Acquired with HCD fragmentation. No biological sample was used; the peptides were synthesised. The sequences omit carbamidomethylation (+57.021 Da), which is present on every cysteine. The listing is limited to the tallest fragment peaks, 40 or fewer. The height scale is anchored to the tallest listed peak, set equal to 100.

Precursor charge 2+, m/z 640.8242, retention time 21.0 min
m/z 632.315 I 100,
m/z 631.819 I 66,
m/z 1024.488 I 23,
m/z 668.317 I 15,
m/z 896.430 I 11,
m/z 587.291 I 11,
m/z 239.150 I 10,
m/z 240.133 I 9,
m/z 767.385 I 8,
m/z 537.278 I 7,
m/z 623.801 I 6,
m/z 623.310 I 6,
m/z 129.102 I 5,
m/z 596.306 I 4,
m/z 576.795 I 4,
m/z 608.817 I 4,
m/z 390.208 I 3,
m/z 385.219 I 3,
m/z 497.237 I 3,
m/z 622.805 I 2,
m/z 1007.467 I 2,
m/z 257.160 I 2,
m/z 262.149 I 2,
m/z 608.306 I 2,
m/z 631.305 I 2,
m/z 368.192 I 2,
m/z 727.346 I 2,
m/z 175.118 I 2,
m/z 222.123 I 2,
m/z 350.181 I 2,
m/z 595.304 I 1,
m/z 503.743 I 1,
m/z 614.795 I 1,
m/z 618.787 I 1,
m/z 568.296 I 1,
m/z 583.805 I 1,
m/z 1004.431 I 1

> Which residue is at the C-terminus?
That is arginine (R).

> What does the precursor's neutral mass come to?
That works out to 1279.634 Da: (m/z − 1.00728) × 2.

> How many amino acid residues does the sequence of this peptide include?
Residue count: 10.

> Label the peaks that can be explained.
175.12 (y(1) +R), 262.15 (y(2) +S), 390.21 (y(3) +Q), 537.28 (y(4) +F), 668.32 (y(5) +M), 767.39 (y(6) +V), 896.43 (y(7) +E), 1024.49 (y(8) +Q), 576.80 (y(9)++ +K), 257.16 (b(2) +QK), 385.22 (b(3) +Q), 1007.47 (y(8)-NH3), 503.74 (y(8)-H2O++), 239.15 (b(2)-H2O), 240.13 (b(2)-NH3), 368.19 (b(3)-NH3), 497.24 (b(4)-NH3), 596.31 (b(5)-NH3), 727.35 (b(6)-NH3), 631.82 (precursor-H2O++), 632.32 (precursor-NH3++)

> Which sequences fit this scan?
QKQEVMFQSR [almost certain]

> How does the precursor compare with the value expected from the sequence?
Calculated m/z: 640.8244; error: -0.4 ppm.

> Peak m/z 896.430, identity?
That peak, m/z 896.430, is y(7): the last 7 residues (EVMFQSR), charge 1+.